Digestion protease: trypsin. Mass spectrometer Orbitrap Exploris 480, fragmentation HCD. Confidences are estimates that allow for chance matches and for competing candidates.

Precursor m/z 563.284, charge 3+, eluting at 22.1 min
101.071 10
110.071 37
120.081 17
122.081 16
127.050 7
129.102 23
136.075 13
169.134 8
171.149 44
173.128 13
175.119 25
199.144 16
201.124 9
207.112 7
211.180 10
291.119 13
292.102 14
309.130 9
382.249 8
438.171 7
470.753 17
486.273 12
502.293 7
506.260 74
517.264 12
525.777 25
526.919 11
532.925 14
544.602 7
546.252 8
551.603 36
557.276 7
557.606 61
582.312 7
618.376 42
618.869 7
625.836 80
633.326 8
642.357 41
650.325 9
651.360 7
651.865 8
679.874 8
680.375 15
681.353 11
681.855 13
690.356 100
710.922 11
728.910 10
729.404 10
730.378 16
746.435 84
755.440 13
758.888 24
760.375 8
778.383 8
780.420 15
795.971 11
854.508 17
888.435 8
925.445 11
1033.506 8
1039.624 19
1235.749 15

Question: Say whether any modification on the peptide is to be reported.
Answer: None.

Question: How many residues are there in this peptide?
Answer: Residues: 14.

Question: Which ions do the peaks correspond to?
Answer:
ion	m/z
y1 +R	175.119
y5	650.325
y8 2+ +PFR	525.777
y10 2+ +SL	625.836
y11 2+ +E	690.356
y12 2+ +H	758.888
y12 3+	506.260
b3 +GNH	309.130
b4 +E	438.171
y8-NH3 2+	517.264
y11-H2O 2+	681.353
b3-H2O	291.119
b3-NH3	292.102
prec-H2O 3+	557.276
prec-NH3 3+	557.606
imm Q	101.071
imm H	110.071
imm F	120.081
y11-H2O 2+ isotope	681.855

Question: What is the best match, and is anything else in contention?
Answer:
#1 GNHESLPFRAEQFR, very strong, 99%